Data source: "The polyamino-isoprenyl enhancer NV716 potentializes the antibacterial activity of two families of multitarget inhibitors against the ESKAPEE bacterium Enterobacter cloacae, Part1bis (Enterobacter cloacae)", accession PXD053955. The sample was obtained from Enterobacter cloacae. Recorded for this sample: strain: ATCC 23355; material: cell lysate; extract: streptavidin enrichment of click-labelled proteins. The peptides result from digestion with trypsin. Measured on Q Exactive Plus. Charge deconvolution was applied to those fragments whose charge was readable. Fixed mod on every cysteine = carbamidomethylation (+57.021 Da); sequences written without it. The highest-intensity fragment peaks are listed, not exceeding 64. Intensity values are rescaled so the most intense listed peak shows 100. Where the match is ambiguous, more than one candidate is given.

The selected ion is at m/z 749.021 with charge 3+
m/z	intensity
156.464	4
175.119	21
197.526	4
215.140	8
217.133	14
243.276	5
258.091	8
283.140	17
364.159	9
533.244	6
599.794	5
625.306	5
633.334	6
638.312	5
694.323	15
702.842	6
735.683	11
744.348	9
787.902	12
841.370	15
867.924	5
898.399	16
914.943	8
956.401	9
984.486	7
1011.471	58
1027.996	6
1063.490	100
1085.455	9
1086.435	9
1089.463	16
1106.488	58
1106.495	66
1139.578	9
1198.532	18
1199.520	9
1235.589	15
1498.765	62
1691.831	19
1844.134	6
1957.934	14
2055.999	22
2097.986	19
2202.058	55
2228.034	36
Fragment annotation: 175.12 -> y1, 633.33 -> y5, 1106.49 -> y9, 702.84 -> y12^2, 787.90 -> y14^2, 867.92 -> y15^2, 2097.99 -> y18, 841.37 -> b7, 898.40 -> b8, 1011.47 -> b9, 1139.58 -> b10, 1089.46 -> y9-17, 694.32 -> y12-17^2, 217.13 -> a2
Potential peptides:
- FPEHCGIGIKPCSEEGTK[Carbamyl]R (80%)
- another sequence or form (20%)
Neutral mass: 2244.041 Da